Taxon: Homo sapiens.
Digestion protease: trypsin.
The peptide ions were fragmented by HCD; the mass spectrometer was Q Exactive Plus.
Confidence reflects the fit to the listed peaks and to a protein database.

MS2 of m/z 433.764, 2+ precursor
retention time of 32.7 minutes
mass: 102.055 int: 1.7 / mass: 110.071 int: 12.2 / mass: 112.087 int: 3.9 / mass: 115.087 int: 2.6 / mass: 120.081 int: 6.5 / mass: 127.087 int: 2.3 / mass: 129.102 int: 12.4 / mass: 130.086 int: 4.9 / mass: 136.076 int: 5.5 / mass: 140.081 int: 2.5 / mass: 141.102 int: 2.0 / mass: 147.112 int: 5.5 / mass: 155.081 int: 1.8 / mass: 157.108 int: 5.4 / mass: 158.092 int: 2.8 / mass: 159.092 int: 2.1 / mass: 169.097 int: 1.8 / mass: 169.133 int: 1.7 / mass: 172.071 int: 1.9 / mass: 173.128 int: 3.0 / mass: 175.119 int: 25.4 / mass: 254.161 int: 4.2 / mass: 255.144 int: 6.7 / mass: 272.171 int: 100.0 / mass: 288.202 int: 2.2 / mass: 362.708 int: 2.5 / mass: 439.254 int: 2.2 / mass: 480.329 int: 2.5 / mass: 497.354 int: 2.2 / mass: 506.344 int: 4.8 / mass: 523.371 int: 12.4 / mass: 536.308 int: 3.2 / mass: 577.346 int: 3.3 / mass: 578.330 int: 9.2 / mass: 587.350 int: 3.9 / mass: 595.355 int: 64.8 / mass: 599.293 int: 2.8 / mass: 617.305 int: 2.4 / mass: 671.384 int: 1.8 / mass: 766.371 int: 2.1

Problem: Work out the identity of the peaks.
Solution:
272.17	y2
595.36	b5
175.12	y1
578.33	b5-17
255.14	y2-17
157.11	y1-18
254.16	b2
112.09	imm(R-17)
577.35	b5-18
536.31	int PLLDP
158.09	y1-17
480.33	b4
439.25	int PLLD

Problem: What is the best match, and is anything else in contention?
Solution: RPLLDPR (confidence 98%)

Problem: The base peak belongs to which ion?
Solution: Identity of m/z 272.171: y2 - the last 2 residues (PR), charge 1+.

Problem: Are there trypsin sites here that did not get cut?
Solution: There are none.